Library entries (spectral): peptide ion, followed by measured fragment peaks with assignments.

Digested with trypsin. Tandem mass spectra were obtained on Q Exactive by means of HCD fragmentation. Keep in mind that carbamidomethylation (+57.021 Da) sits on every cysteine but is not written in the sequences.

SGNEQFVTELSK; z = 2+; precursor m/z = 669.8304
136.076 <100>
129.103 <77> = y1-18
235.144 <45>
101.071 <43> = imm(Q)
234.144 <39> = y2
147.112 <36> = y1
577.318 <35> = y5
823.450 <32> = y7
515.264 <31>
120.081 <31> = imm(F)
676.384 <28> = y6
175.118 <26>
259.102 <26> = b3
145.060 <24> = b2
347.229 <24> = y3
130.086 <22> = y1-17
110.072 <21>
97.418 <20>
129.066 <19>
244.165 <19>
213.088 <16>
612.332 <15>
216.098 <15>
388.143 <15> = b4
681.340 <14>
476.270 <12> = y4
171.076 <12>
458.257 <12> = y4-18
431.222 <11>
1080.567 <11>
244.092 <11>
694.149 <11>
218.150 <11>
935.195 <10>
371.114 <10> = b4-17
344.184 <10>
249.161 <10>
231.097 <10>
499.182 <10> = b5-17
189.088 <10>
183.113 <10>
173.128 <10>
136.553 <9>
158.615 <9>
161.093 <8>
108.062 <8>
Match probability: 0.99

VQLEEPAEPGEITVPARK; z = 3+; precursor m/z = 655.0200
979.445 <100>
1067.617 <89> = y10
217.082 <61>
228.134 <61> = b2
767.366 <53>
471.303 <51> = y4
671.419 <40> = y6
298.140 <36> = int EPA
882.393 <35>
551.293 <28>
490.226 <27>
846.444 <27>
169.097 <26>
284.124 <23> = int EPG
211.107 <22> = b2-17
784.500 <21> = y7
175.119 <20>
189.087 <19>
213.086 <17>
243.133 <16>
970.564 <16> = y9
171.076 <14>
141.102 <14>
570.372 <14> = y5
155.081 <13>
136.076 <13>
534.312 <13> = y10(2+)
682.880 <12> = y13(2+)
939.523 <12>
283.175 <12>
564.811 <11>
666.321 <11>
219.149 <11>
215.139 <11>
481.222 <10>
1364.751 <10> = y13
397.207 <10> = int PGEI
372.177 <9> = int LEE
543.326 <9>
185.091 <8>
201.086 <8>
197.128 <8>
454.277 <7> = y4-17
194.081 <7>
694.327 <7>
145.096 <7>
183.149 <7>
343.210 <7>
547.292 <7>
404.222 <7>
428.256 <7>
186.123 <6>
341.219 <6> = b3
147.113 <6> = y1
429.161 <6>
599.304 <6> = b5
1102.596 <6>
913.549 <6> = y8
1196.655 <6> = y11
259.091 <6>
241.081 <6>
217.102 <5>
252.134 <5>
330.167 <5>
409.170 <5>
284.155 <5>
676.340 <5>
1101.589 <5>
789.427 <5>
183.114 <5>
201.123 <5>
354.165 <5> = int LEE-18
244.165 <5>
487.776 <5>
1031.560 <5>
314.133 <5>
187.070 <5>
480.246 <5>
669.312 <4>
864.392 <4>
228.112 <4>
779.355 <4>
270.143 <4>
600.315 <4>
884.411 <4>
302.170 <4>
173.092 <4>
516.286 <4>
637.306 <4>
962.435 <4>
369.215 <4> = int TVPA
623.290 <4>
325.196 <4> = int PAR
546.772 <4>
529.284 <4>
470.260 <4> = b4
225.122 <4>
690.335 <4>
200.139 <4> = a2
242.149 <4>
Match probability: 0.99